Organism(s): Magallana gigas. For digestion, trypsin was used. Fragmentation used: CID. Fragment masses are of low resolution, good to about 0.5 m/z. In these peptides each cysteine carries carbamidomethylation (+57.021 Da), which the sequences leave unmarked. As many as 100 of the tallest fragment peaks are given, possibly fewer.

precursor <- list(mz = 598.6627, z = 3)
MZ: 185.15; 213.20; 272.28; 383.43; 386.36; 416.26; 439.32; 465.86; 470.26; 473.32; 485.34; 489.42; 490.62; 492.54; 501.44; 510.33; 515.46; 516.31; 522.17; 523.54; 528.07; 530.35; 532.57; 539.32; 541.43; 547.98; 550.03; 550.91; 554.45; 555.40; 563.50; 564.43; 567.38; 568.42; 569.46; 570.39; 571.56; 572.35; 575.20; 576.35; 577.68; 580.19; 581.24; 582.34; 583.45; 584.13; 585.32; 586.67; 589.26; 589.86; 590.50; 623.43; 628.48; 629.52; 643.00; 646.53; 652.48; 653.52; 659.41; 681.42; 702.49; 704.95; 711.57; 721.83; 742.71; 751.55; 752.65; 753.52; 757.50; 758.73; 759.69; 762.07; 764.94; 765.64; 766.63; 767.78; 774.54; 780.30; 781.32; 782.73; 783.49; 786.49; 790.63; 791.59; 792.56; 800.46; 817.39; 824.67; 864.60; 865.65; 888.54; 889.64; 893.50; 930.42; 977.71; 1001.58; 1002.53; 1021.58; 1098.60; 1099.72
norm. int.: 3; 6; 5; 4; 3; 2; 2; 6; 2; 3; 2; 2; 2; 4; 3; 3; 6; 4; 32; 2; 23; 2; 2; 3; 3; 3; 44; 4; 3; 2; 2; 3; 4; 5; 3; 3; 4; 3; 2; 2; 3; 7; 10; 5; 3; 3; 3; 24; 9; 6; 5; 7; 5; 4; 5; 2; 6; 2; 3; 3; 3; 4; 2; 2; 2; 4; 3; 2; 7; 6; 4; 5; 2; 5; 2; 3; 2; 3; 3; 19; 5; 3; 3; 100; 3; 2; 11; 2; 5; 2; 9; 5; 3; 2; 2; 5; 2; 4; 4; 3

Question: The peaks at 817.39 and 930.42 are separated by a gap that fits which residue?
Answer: The gap amounts to 113.03; the matching residue is leucine or isoleucine (L/I) at residue mass 113.08.

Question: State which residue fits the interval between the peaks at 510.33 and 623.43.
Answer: Measured gap 113.10 versus residue mass 113.08: a match to leucine or isoleucine (L/I).

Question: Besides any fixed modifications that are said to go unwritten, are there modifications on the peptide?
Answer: Negative.

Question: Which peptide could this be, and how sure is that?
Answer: LVPSLLQILDDNSNPR
Confidence in the match: 0.99

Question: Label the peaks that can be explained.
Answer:
  791.59 y14^2+
  522.17 y9^2+
  586.67 y10^2+
  782.73 y14-H2O^2+
  817.39 y7
  623.43 b6
  213.20 b2
  864.60 b8
  272.28 y2
  751.55 b7
  473.32 y4
  510.33 b5
  185.15 a2
  930.42 y8
  865.65 b8 M+1
  977.71 b9

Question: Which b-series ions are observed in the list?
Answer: b2, b5, b6, b7, b8 and b9.